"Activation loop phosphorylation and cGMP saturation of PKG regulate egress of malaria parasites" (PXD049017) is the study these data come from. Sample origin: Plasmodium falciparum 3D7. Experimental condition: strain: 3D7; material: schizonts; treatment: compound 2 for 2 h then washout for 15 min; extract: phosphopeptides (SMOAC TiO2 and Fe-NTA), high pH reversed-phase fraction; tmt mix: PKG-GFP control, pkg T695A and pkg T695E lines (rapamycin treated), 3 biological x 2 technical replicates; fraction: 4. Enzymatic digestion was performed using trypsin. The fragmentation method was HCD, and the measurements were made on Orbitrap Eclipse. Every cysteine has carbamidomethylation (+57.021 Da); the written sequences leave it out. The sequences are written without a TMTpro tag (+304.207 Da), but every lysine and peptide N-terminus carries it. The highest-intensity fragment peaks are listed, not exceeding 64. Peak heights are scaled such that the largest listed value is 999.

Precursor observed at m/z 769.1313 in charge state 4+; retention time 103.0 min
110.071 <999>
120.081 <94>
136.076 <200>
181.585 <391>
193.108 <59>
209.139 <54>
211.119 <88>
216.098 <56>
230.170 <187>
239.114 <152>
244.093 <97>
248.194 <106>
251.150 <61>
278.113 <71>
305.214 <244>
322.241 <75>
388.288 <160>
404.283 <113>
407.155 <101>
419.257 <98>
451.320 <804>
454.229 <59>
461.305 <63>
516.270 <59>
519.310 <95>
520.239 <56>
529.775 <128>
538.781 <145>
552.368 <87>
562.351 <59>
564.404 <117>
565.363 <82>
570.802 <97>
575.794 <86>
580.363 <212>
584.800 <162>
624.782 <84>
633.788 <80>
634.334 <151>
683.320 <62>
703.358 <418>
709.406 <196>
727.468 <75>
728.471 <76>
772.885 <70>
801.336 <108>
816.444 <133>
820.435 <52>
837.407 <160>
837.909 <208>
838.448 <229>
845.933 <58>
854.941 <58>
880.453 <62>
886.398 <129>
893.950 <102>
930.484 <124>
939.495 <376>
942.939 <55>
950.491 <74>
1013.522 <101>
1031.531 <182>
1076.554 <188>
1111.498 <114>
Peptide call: VDS(ph)DINTHVYNEIIHTEEEK (confidence 99%)
Modifications: phosphorylation on S3
Formula: C118[13C]14H208N29[15N]4O48P
Species: Plasmodium falciparum
Peptide ends: one end was not made by the enzyme
Residues the ladder does not order: S3-D4, I5-H8, Y10-E12
Fragment ions:
110.071 <999> [Imm-H]
120.081 <94> [unassigned]
136.076 <200> [Imm-Y]
181.585 <391> [unassigned]
193.108 <59> [unassigned]
209.139 <54> [unassigned]
211.119 <88> [int TH-CO]
216.098 <56> [int NT]
230.170 <187> [unassigned]
239.114 <152> [int TH]
244.093 <97> [int NE]
248.194 <106> [unassigned]
251.150 <61> [int IH]
278.113 <71> [int YN]
305.214 <244> [tag ion]
322.241 <75> [unassigned]
388.288 <160> [unassigned]
404.283 <113> [b1]
407.155 <101> [int YNE]
419.257 <98> [unassigned]
451.320 <804> [y1]
454.229 <59> [unassigned]
461.305 <63> [unassigned]
516.270 <59> [unassigned]
519.310 <95> [b2]
520.239 <56> [int YNEI]
529.775 <128> [y6-H2O^2+]
538.781 <145> [y6^2+]
552.368 <87> [unassigned]
562.351 <59> [y2-H2O]
564.404 <117> [unassigned]
565.363 <82> [unassigned]
570.802 <97> [unassigned]
575.794 <86> [unassigned]
580.363 <212> [y2]
584.800 <162> [b8-H3PO4^2+]
624.782 <84> [b8-H2O^2+]
633.788 <80> [b8^2+]
634.334 <151> [b9-H3PO4^2+]
683.320 <62> [b9^2+]
703.358 <418> [b4-H3PO4]
709.406 <196> [y3]
727.468 <75> [unassigned]
728.471 <76> [unassigned]
772.885 <70> [b11-H3PO4^2+]
801.336 <108> [b4]
816.444 <133> [b5-H3PO4]
820.435 <52> [y4-H2O]
837.407 <160> [b12-H3PO4^2+]
837.909 <208> [b12-H3PO4^2+ M+1]
838.448 <229> [y4]
845.933 <58> [y11-H2O^2+]
854.941 <58> [y11^2+]
880.453 <62> [unassigned]
886.398 <129> [b12^2+]
893.950 <102> [b13-H3PO4^2+]
930.484 <124> [b6-H3PO4]
939.495 <376> [y5]
942.939 <55> [b13^2+]
950.491 <74> [b14-H3PO4^2+]
1013.522 <101> [unassigned]
1031.531 <182> [b7-H3PO4]
1076.554 <188> [y6]
1111.498 <114> [b7-H2O]